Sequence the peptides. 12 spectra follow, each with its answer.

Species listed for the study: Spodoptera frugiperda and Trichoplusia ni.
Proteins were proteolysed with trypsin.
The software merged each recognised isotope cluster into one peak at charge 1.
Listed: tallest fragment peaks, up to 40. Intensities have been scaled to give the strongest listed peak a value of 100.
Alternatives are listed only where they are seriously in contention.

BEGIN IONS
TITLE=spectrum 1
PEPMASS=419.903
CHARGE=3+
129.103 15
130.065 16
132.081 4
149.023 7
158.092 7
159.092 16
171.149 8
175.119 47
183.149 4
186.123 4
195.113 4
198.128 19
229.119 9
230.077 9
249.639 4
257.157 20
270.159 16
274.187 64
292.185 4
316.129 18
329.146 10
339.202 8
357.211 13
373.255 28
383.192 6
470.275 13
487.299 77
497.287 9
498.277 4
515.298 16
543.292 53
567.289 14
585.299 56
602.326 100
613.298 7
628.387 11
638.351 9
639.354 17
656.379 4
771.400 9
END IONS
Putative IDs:
1) KVEWIDNVVR [99%]
Interpreted peaks: 158.092 y1-NH3 | 159.092 imm W | 175.119 y1 | 229.119 int VE | 230.077 int DN | 257.157 y2-NH3 | 274.187 y2 | 316.129 int EW | 329.146 int DNV | 339.202 b3-H2O | 357.211 b3 | 373.255 y3 | 470.275 y4-NH3 | 487.299 y4 | 515.298 a4 | 543.292 b4 | 585.299 y5-NH3 | 602.326 y5 | 639.354 b5-NH3 | 656.379 b5 | 771.400 b6

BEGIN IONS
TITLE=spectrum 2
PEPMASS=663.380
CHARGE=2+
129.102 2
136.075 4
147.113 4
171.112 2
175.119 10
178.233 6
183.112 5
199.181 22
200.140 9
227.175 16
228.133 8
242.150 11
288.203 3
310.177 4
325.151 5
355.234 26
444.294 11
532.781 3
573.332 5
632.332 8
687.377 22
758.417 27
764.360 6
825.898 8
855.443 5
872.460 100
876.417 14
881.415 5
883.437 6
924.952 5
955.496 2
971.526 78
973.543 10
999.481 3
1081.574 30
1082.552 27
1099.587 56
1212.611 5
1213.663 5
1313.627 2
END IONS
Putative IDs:
1) ILQVNANEGVIR [99%]
Interpreted peaks: 175.119 y1 | 199.181 a2 | 200.140 int QV-CO | 227.175 b2 | 228.133 int QV | 242.150 int LQ | 288.203 y2 | 355.234 b3 | 444.294 y4 | 573.332 y5 | 687.377 y6 | 758.417 y7 | 872.460 y8 | 971.526 y9 | 1081.574 y10-H2O | 1082.552 y10-NH3 | 1099.587 y10

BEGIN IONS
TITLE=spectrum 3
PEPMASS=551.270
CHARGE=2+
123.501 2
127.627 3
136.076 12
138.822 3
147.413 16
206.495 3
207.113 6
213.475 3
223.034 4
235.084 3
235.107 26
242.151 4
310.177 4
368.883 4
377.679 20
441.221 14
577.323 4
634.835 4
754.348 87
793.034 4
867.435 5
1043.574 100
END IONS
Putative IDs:
1) YAIPTDHER [90%]
Interpreted peaks: 136.076 imm Y | 207.113 a2 | 235.107 b2 | 377.679 y6^2 | 441.221 y3 | 754.348 y6 | 867.435 y7

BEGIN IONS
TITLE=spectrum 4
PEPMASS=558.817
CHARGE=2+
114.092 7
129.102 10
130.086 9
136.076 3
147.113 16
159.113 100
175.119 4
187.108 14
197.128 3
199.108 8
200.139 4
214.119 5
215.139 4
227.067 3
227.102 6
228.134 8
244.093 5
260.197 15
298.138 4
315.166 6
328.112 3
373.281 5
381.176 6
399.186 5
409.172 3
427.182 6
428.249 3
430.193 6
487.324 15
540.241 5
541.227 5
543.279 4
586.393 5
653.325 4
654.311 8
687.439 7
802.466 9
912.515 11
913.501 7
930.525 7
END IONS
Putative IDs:
1) SVQDTVNILK [99%]
Interpreted peaks: 129.102 y1-H2O | 130.086 y1-NH3 | 147.113 y1 | 159.113 a2 | 187.108 b2 | 200.139 int VQ-CO | 214.119 int VN | 228.134 int VQ | 244.093 int QD | 260.197 y2 | 298.138 b3-NH3 | 315.166 b3 | 373.281 y3 | 428.249 int TVNI | 430.193 b4 | 487.324 y4 | 586.393 y5 | 687.439 y6 | 802.466 y7 | 912.515 y8-H2O | 913.501 y8-NH3 | 930.525 y8

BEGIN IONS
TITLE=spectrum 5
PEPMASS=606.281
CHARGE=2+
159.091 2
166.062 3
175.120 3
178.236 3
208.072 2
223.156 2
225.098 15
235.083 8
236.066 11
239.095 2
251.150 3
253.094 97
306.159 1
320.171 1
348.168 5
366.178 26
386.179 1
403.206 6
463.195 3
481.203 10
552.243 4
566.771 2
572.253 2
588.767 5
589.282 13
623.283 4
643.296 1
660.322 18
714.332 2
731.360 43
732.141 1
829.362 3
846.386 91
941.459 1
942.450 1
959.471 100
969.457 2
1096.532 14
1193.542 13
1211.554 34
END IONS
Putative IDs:
1) DHLDAAWNNR [99%]
Interpreted peaks: 159.091 imm W | 175.120 y1 | 223.156 int HL-CO | 225.098 a2 | 235.083 b2-H2O | 251.150 int HL | 253.094 b2 | 348.168 b3-H2O | 366.178 b3 | 386.179 y3-NH3 | 403.206 y3 | 463.195 b4-H2O | 481.203 b4 | 552.243 b5 | 572.253 y4-NH3 | 589.282 y4 | 623.283 b6 | 643.296 y5-NH3 | 660.322 y5 | 714.332 y6-NH3 | 731.360 y6 | 829.362 y7-NH3 | 846.386 y7 | 941.459 y8-H2O | 942.450 y8-NH3 | 959.471 y8 | 1096.532 y9 | 1211.554 precursor

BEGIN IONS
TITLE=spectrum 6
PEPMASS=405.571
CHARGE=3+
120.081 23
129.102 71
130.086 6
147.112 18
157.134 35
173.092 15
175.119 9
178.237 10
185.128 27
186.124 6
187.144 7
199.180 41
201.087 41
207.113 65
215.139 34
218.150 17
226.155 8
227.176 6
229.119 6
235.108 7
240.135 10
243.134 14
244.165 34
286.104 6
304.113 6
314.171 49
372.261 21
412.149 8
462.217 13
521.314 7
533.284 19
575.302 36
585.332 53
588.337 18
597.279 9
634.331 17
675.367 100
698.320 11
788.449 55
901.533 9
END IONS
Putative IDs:
1) LAELLSSEKPK [99%]
Interpreted peaks: 129.102 y1-H2O | 130.086 y1-NH3 | 147.112 y1 | 157.134 a2 | 185.128 b2 | 226.155 y2-H2O | 244.165 y2 | 286.104 int SSE-H2O | 304.113 int SSE | 314.171 b3 | 372.261 y3 | 588.337 y5 | 675.367 y6 | 788.449 y7 | 901.533 y8

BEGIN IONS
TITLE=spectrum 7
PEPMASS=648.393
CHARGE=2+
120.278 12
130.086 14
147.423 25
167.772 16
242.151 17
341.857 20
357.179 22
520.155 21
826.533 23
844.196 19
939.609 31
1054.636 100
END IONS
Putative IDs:
1) LQDINARPIKK [90%]
Interpreted peaks: 130.086 y1-NH3 | 242.151 b2 | 357.179 b3 | 826.533 y7 | 939.609 y8 | 1054.636 y9

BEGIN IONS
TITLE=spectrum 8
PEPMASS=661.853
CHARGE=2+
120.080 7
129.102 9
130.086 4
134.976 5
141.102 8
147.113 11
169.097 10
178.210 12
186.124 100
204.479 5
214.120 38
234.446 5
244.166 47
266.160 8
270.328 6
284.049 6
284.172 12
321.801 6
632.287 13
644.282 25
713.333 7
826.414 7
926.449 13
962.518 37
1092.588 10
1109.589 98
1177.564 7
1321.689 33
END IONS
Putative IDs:
1) NVFSNHLNIHK [98%]
Interpreted peaks: 120.080 imm F | 129.102 y1-H2O | 130.086 y1-NH3 | 147.113 y1 | 186.124 a2 | 214.120 b2 | 266.160 y2-H2O | 284.172 y2 | 926.449 b8 | 962.518 y8 | 1109.589 y9

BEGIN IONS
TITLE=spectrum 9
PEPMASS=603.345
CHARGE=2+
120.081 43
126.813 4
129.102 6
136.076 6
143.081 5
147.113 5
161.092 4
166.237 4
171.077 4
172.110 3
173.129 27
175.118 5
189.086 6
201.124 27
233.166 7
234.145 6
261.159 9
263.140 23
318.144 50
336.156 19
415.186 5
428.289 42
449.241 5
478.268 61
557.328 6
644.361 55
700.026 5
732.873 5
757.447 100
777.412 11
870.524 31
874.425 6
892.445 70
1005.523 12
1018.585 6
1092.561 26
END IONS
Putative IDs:
1) STFLLSEPLAK [99%]
Interpreted peaks: 120.081 imm F | 129.102 y1-H2O | 147.113 y1 | 161.092 a2 | 171.077 b2-H2O | 189.086 b2 | 201.124 y2-NH3 | 233.166 int FL-CO | 261.159 int FL | 318.144 b3-H2O | 336.156 b3 | 428.289 y4 | 449.241 b4 | 557.328 y5 | 644.361 y6 | 757.447 y7 | 870.524 y8

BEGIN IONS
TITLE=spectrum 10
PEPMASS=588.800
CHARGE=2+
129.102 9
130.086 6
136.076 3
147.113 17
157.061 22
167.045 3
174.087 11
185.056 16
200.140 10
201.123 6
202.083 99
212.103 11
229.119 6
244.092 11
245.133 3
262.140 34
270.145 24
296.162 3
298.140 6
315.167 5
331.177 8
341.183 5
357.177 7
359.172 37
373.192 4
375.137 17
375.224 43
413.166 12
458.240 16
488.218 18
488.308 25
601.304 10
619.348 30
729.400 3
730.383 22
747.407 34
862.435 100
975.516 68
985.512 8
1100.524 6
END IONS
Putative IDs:
1) SNLDQMLLDK [99%]
Interpreted peaks: 129.102 y1-H2O | 130.086 y1-NH3 | 147.113 y1 | 174.087 a2 | 185.056 b2-NH3 | 201.123 int LD-CO | 202.083 b2 | 229.119 int LD | 244.092 int DQ | 245.133 int ML | 262.140 y2 | 298.140 b3-NH3 | 315.167 b3 | 357.177 int LDQ | 373.192 int QML | 375.137 int DQM | 375.224 y3 | 413.166 b4-NH3 | 488.218 int LDQM | 488.308 y4 | 619.348 y5 | 729.400 y6-H2O | 730.383 y6-NH3 | 747.407 y6 | 862.435 y7 | 975.516 y8

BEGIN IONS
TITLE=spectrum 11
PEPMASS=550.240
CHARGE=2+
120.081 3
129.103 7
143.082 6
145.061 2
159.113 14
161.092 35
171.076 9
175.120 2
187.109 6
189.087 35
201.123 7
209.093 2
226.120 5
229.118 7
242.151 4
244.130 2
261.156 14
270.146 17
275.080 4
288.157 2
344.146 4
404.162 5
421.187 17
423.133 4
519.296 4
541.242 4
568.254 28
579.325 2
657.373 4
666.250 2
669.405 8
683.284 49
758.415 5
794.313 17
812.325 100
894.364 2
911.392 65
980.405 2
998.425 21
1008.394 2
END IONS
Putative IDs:
1) TSVEDFC(+57.02)NK [99%]
Interpreted peaks: 120.081 imm F | 129.103 y1-H2O | 159.113 int SV-CO | 161.092 a2 | 171.076 b2-H2O | 187.109 int SV | 189.087 b2 | 201.123 int VE-CO | 229.118 int VE | 244.130 y2-NH3 | 261.156 y2 | 270.146 b3-H2O | 275.080 int C(+57.02)N | 288.157 b3 | 344.146 int VED | 404.162 y3-NH3 | 421.187 y3 | 423.133 int DFC(+57.02) | 568.254 y4 | 666.250 y5-NH3 | 683.284 y5 | 794.313 y6-H2O | 812.325 y6 | 894.364 y7-NH3 | 911.392 y7 | 998.425 y8

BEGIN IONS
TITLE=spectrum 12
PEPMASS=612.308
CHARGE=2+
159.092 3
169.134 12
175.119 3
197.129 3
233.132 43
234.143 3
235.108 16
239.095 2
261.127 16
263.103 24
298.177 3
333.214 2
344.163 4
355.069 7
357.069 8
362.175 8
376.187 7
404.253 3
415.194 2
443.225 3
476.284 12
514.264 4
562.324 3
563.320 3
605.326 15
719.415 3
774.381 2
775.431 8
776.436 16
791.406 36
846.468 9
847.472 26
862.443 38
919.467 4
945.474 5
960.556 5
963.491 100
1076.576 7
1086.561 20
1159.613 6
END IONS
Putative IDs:
1) M(+15.99)ITAWETSIR [99%]
Interpreted peaks: 159.092 imm W | 175.119 y1 | 197.129 b2-CH4SO | 233.132 a2 | 261.127 b2 | 298.177 b3-CH4SO | 344.163 b3-H2O | 362.175 b3 | 476.284 y4 | 605.326 y5 | 774.381 y6-NH3 | 791.406 y6 | 862.443 y7 | 945.474 y8-H2O | 963.491 y8 | 1076.576 y9